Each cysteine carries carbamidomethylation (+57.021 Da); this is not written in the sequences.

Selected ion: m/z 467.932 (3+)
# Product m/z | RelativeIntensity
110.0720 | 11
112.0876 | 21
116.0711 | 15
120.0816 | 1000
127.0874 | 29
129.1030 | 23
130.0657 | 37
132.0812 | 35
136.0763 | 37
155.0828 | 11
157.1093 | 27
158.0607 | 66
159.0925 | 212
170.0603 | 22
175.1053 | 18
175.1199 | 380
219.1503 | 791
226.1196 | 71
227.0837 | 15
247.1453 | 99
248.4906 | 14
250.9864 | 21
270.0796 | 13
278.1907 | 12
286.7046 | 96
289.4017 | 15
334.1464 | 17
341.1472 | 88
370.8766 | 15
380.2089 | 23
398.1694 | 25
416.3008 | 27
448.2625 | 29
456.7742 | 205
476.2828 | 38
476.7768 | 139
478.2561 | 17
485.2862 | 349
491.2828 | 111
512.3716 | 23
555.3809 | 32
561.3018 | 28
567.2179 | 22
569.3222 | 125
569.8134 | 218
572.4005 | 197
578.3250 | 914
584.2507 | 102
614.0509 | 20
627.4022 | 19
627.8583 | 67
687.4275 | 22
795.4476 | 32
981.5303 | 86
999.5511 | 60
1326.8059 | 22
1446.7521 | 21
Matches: {"FVWGPQDKLRR": 0.99}
Modifications: none
Calculated monoisotopic mass: 1400.7677 Da
Share of listed intensity explained: 84%
Cleavages seen: 7 of 10
Protein: Opioid growth factor receptor (OGFR, Q9NZT2)
Position in protein: 284-294
Neutral mass: 1400.774 Da
Order taken from the database: P5-Q6, K8-R10
Explained peaks: 120.0816 = Imm-F | 578.3250 = y9++ | 219.1503 = a2 | 175.1199 = y1 | 485.2862 = y8++ | 569.8134 = y9-NH3++ | 159.0925 = Imm-W | 456.7742 = y7++ | 572.4005 = y4 | 476.7768 = y8-NH3++ | 569.3222 = y9-H2O++ | 247.1453 = b2 | 286.7046 = y4++ | 341.1472 = PQD internal | 226.1196 = PQ internal | 627.8583 = y10++ | 476.2828 = y8-H2O++ | 555.3809 = y4-NH3 | 448.2625 = y7-NH3++ | 127.0874 = GP-CO internal | 157.1093 = y1-H2O | 398.1694 = GPQD internal | 687.4275 = y5 | 112.0876 = Imm-R-NH3 | 278.1907 = y4-NH3++ | 155.0828 = GP internal

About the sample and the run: Organism: Homo sapiens. Enzymatic digestion was performed using trypsin. The experiment used HCD for fragmentation.